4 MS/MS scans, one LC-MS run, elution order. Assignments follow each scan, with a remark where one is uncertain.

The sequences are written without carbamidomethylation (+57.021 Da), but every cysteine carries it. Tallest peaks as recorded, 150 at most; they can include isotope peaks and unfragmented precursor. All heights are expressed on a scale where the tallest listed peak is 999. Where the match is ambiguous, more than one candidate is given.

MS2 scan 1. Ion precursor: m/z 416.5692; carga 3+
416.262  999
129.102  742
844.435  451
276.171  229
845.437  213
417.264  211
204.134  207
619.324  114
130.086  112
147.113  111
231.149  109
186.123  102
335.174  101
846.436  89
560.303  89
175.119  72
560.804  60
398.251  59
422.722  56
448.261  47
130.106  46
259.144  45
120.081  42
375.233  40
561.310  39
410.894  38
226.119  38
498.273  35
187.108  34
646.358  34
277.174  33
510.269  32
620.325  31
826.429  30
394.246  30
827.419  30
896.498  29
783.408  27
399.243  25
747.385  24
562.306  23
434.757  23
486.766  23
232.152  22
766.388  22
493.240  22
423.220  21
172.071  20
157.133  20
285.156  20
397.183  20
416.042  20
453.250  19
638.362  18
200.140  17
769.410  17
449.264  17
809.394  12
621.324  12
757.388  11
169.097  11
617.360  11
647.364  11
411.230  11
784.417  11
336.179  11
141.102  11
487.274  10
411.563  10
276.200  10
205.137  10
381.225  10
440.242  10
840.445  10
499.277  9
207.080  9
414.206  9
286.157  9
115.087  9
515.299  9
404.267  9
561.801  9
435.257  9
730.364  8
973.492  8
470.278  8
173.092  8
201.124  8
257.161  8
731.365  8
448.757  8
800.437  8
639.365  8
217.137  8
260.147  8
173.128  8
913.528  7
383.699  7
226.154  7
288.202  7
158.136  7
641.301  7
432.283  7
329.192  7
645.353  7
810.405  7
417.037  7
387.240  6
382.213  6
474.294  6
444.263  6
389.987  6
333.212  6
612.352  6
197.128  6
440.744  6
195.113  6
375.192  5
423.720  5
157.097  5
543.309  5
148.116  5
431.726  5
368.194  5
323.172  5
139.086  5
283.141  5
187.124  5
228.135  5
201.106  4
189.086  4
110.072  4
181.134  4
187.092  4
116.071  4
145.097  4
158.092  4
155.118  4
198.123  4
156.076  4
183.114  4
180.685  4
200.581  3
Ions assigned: 129.10 -> y1-H2O; 844.44 -> y8; 276.17 -> b2; 845.44 -> y8+i; 204.13 -> y2; 619.32 -> y6; 130.09 -> y1-NH3; 147.11 -> y1; 186.12 -> y2-H2O; 335.17 -> y3; 846.44 -> y8+2i; 560.30 -> y10^2; 560.80 -> y10^2+i; 422.72 -> y8^2; 448.26 -> y4; 130.11 -> y1-H2O+i; 259.14 -> b2-NH3; 120.08 -> immonium F; 561.31 -> y10^2+2i; 410.89 -> parent-NH3^3; 226.12 -> internal-PQ; 187.11 -> y2-NH3; 277.17 -> b2+i; 510.27 -> internal-PQGNI; 620.33 -> y6+i; 827.42 -> y8-NH3; 896.50 -> b8-NH3; 783.41 -> b7-NH3; 747.39 -> y7; 562.31 -> y5; 486.77 -> y9^2; 423.22 -> y8^2+i; 172.07 -> internal-GN; 285.16 -> internal-GNI; 397.18 -> internal-PQGN; 200.14 -> internal-NI-CO; 449.26 -> y4+i; 621.32 -> y6+2i; 411.23 -> parent-NH3^3+i; 784.42 -> b7-NH3+i; 336.18 -> y3+i; 411.56 -> parent-NH3^3+2i; 205.14 -> y2+i; 414.21 -> y8-NH3^2; 286.16 -> internal-GNI+i; 404.27 -> b3; 730.36 -> y7-NH3; 448.76 -> b8-NH3^2; 800.44 -> b7; 260.15 -> b2-NH3+i; 913.53 -> b8; 226.15 -> internal-KP; 387.24 -> b3-NH3; 612.35 -> b5-NH3; 423.72 -> y8^2+2i; 148.12 -> y1+i; 283.14 -> internal-PQG; 187.12 -> y2-H2O+i; 228.14 -> internal-NI; 198.12 -> internal-PQ-CO
Sequences that fit:
* KFKPQGNIMGK: 99%
Mods: none | Elemental formula: C56H94N16O14S | Theoretical neutral mass: 1246.6856 Da

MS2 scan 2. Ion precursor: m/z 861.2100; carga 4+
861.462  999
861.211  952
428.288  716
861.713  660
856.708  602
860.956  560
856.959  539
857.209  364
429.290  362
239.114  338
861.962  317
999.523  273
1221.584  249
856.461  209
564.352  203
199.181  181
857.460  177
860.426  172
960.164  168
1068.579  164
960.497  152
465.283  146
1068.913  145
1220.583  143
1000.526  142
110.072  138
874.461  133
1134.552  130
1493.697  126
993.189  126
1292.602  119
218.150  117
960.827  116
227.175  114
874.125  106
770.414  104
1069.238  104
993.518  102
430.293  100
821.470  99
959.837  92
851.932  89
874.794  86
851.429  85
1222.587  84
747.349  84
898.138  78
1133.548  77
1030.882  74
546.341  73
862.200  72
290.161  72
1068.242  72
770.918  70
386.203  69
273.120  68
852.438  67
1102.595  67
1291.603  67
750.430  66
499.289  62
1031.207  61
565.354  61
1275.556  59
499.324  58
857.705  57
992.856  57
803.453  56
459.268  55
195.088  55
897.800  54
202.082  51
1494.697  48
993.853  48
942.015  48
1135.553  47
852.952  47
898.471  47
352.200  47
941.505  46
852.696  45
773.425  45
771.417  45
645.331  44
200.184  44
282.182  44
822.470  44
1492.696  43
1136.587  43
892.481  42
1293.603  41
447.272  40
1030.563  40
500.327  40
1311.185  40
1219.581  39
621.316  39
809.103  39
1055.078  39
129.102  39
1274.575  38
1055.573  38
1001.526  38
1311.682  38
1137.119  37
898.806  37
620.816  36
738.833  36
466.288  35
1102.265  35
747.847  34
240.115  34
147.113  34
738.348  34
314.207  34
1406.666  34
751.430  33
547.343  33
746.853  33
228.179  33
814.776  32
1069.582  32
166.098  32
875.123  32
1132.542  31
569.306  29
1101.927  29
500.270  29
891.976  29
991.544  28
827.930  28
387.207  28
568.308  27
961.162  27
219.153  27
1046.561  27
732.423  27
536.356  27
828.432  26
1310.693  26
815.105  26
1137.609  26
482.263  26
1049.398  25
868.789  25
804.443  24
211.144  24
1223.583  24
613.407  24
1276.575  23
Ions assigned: 861.46 -> parent^4+2i; 861.21 -> parent^4+i; 861.71 -> parent^4+3i; 856.71 -> parent-NH3^4; 860.96 -> parent^4; 856.96 -> parent-NH3^4+i; 857.21 -> parent-NH3^4+2i; 239.11 -> b2; 999.52 -> y9; 856.46 -> parent-H2O^4; 564.35 -> b5; 199.18 -> internal-LL-CO; 857.46 -> parent-NH3^4+3i; 960.16 -> y25^3+i; 1068.58 -> y28^3+i; 960.50 -> y25^3+2i; 465.28 -> b4; 1068.91 -> y28^3+2i; 1000.53 -> y9+i; 110.07 -> immonium H; 874.46 -> y23^3+i; 993.19 -> y26^3+i; 960.83 -> y25^3+3i; 227.18 -> internal-LL; 874.13 -> y23^3; 770.41 -> y14^2; 1069.24 -> y28^3+3i; 993.52 -> y26^3+2i; 821.47 -> b7; 959.84 -> y25^3; 874.79 -> y23^3+2i; 898.14 -> y24^3+i; 546.34 -> b5-H2O; 1068.24 -> y28^3; 770.92 -> y14^2+i; 1102.60 -> y29^3+2i; 750.43 -> b6; 565.35 -> b5+i; 992.86 -> y26^3; 803.45 -> b7-H2O; 459.27 -> y4; 897.80 -> y24^3; 993.85 -> y26^3+3i; 942.02 -> y17^2+i; 898.47 -> y24^3+2i; 352.20 -> b3; 941.51 -> y17^2; 773.43 -> y7; 771.42 -> y14^2+2i; 645.33 -> y6; 200.18 -> internal-LL-CO+i; 822.47 -> b7+i; 892.48 -> y16^2+i; 447.27 -> b4-H2O; 1030.56 -> y27^3; 1311.19 -> y23^2+i; 1055.08 -> y19^2; 1055.57 -> y19^2+i; 1001.53 -> y9+2i; 1311.68 -> y23^2+2i; 898.81 -> y24^3+3i; 466.29 -> b4+i; 1102.27 -> y29^3+i; 240.12 -> b2+i; 751.43 -> b6+i; 547.34 -> b5-H2O+i; 228.18 -> internal-LL+i; 814.78 -> b21^3; 875.12 -> y23^3+3i; 1101.93 -> y29^3; 500.27 -> y9^2; 891.98 -> y16^2; 827.93 -> y15^2; 1046.56 -> y19-NH3^2; 732.42 -> b6-H2O; 536.36 -> a5; 828.43 -> y15^2+i; 1310.69 -> y23^2; 815.11 -> b21^3+i
Sequences that fit:
* HTLLVWAPNHYQVVKDGLNQKPEKGENGIR picked at isotope +1: 80%
* HTLLVWAPN(+0.98)HYQVVKDGLNQKPEKGENGIR: 5%
Either deamidation, or the instrument picked a heavier isotope.

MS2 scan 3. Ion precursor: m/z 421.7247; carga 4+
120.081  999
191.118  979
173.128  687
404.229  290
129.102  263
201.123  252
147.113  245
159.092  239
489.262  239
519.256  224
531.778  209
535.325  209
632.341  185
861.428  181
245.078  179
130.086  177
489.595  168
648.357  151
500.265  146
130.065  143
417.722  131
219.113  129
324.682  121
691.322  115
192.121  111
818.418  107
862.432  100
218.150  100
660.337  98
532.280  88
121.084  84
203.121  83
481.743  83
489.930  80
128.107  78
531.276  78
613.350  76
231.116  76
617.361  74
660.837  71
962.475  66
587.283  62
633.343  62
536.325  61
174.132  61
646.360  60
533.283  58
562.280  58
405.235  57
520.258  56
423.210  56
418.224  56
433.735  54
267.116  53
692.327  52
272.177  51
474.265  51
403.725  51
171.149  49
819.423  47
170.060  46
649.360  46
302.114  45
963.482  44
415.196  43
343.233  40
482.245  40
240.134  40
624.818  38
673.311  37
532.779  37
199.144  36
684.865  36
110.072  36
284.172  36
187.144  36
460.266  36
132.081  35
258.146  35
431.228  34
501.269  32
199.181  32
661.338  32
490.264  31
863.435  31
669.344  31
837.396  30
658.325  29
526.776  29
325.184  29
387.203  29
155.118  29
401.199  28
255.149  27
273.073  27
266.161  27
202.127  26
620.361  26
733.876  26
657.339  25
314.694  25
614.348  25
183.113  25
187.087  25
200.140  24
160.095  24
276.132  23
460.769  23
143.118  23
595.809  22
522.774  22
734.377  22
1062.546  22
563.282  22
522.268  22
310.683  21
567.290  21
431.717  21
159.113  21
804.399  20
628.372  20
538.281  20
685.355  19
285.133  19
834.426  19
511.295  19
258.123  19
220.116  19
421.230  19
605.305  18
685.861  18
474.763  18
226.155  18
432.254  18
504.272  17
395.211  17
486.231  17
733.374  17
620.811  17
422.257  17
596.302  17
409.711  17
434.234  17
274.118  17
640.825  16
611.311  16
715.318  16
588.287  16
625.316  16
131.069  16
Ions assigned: 120.08 -> immonium F; 191.12 -> a2; 404.23 -> y3; 129.10 -> y1-H2O; 201.12 -> y2-NH3; 147.11 -> y1; 159.09 -> immonium W; 489.26 -> y11^3; 519.26 -> y4; 632.34 -> y5; 130.09 -> y1-NH3; 489.60 -> y11^3+i; 648.36 -> internal-PKREH; 219.11 -> b2; 192.12 -> a2+i; 818.42 -> y6; 218.15 -> y2; 121.08 -> immonium F+i; 489.93 -> y11^3+2i; 633.34 -> y5+i; 405.24 -> y3+i; 520.26 -> y4+i; 423.21 -> internal-REH; 433.74 -> b7^2; 819.42 -> y6+i; 649.36 -> internal-PKREH+i; 302.11 -> internal-DW; 415.20 -> internal-WLD; 684.87 -> y10^2; 110.07 -> immonium H; 490.26 -> y11^3+3i; 526.78 -> b8^2; 387.20 -> y3-NH3; 401.20 -> y6-NH3^2; 202.13 -> y2-NH3+i; 733.88 -> b11^2; 200.14 -> y2-H2O; 160.10 -> immonium W+i; 734.38 -> b11^2+i; 538.28 -> y12^3; 511.30 -> internal-PKRE; 258.12 -> internal-WA; 220.12 -> b2+i; 226.16 -> internal-PK; 486.23 -> internal-LDWA; 620.81 -> y9^2; 409.71 -> y6^2; 434.23 -> b7^2+i; 274.12 -> internal-DW-CO; 640.83 -> b10^2
Sequences that fit:
* AFPKREHWLDWAK: 99%
Mods: none | Elemental formula: C81H114N22O18 | Theoretical neutral mass: 1682.8681 Da

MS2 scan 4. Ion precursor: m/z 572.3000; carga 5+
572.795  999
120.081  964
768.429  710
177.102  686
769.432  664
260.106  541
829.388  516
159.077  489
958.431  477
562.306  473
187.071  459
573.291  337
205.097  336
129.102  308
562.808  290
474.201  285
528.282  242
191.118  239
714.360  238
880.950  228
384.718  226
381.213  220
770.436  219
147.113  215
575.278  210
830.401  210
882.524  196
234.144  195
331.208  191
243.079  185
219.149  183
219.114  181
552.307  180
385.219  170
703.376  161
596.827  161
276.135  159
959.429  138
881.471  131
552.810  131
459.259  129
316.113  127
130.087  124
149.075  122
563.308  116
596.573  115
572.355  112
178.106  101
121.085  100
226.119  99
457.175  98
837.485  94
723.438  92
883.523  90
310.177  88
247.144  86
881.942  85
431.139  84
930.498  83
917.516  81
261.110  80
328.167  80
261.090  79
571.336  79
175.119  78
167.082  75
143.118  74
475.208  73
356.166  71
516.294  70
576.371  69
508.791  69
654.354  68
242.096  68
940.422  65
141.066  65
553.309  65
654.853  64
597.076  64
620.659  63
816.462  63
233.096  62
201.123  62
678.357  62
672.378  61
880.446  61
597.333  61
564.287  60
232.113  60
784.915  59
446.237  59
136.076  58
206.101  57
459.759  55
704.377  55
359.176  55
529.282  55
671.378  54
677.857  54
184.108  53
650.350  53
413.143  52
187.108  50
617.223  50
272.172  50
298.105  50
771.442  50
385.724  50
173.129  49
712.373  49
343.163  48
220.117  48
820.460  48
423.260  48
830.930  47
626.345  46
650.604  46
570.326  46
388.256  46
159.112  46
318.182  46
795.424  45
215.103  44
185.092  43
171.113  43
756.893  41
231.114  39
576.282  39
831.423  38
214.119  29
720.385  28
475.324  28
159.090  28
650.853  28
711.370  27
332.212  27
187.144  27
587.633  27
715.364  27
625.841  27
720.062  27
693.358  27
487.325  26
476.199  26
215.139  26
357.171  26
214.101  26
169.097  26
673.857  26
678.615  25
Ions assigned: 120.08 -> immonium F; 260.11 -> b2; 474.20 -> b4; 575.28 -> y5; 331.21 -> y3; 243.08 -> b2-NH3; 552.31 -> y10^2; 703.38 -> y6; 552.81 -> y10^2+i; 459.26 -> y8^2; 121.09 -> immonium F+i; 457.18 -> b4-NH3; 917.52 -> y8; 261.11 -> b2+i; 175.12 -> y1; 475.21 -> b4+i; 508.79 -> y9^2; 654.35 -> y12^2; 242.10 -> b2-H2O; 553.31 -> y10^2+2i; 654.85 -> y12^2+i; 816.46 -> y7; 232.11 -> a2; 784.92 -> y14^2; 446.24 -> y4; 136.08 -> immonium Y; 459.76 -> y8^2+i; 704.38 -> y6+i; 359.18 -> b3; 343.16 -> internal-QVD; 626.35 -> y11^2+i; 318.18 -> internal-GIF; 576.28 -> y5+i; 711.37 -> y13^2; 332.21 -> y3+i; 625.84 -> y11^2; 720.06 -> y19^3
Sequences that fit:
* MQVDPQKYKGIFNGFSVTLKEDGVR picked at isotope +1: 85%
Mods: none | Elemental formula: C128H202N34O38S | Theoretical neutral mass: 2855.4640 Da

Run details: The sample was sourced from Homo sapiens. The protease here was trypsin. For these spectra the fragmentation method was HCD.